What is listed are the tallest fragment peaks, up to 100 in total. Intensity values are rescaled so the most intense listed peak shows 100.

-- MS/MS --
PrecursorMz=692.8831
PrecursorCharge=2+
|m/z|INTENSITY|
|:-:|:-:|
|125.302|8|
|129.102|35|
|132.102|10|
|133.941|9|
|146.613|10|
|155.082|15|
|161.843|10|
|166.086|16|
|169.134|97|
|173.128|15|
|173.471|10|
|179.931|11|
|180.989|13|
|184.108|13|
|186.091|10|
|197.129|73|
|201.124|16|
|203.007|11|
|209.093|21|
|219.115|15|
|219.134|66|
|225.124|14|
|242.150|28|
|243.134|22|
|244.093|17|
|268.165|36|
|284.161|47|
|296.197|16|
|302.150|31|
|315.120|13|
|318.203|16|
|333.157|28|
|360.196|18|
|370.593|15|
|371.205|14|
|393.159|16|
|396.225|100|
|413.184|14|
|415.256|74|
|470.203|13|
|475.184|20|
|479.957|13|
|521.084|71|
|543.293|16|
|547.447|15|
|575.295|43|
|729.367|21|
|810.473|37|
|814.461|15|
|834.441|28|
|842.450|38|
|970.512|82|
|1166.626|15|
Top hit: NKQGFPGLQPVSL, 0.99
PTMs: none
Chemical formula: C63H101N17O18
Share of listed intensity explained: 48%
Protein: mRNA-capping enzyme (cel-1, Q17607)
Observed mass: 1383.752 Da
Order not fixed by the main ion series: N1-Q3, G4-F5, P6-G7
Peak labels: 132.102 [y1]; 201.124 [y2-H2O]; 219.134 [y2]; 268.165 [internal PGL]; 284.161 [internal PVS]; 302.150 [internal GFP]; 318.203 [y3]; 333.157 [internal QGF]; 371.205 [b3]; 396.225 [internal PGLQ]; 415.256 [y4]; 575.295 [b5]; 729.367 [b7]; 810.473 [y8]; 814.461 [a8]; 842.450 [b8]; 970.512 [b9]; 1166.626 [b11]

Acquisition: Sample: Caenorhabditis elegans. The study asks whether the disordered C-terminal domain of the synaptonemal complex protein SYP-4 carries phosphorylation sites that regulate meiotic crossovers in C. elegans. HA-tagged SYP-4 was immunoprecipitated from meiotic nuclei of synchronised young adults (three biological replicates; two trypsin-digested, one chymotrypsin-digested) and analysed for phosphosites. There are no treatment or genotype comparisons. Experimental condition: strain: syp-4::ha(ie29); gfp::cosa-1(meIs8); genotype: HA-tagged SYP-4, GFP-tagged COSA-1; material: meiotic nuclei from germline; time: young adult (48 hours after L1); medium: peptone-enriched nematode growth medium with E. coli OP50; treatment: bait: anti-HA antibody (SYP-4::HA); extract: anti-HA immunoprecipitation, in-gel digestion. Protein digestion was performed with chymotrypsin.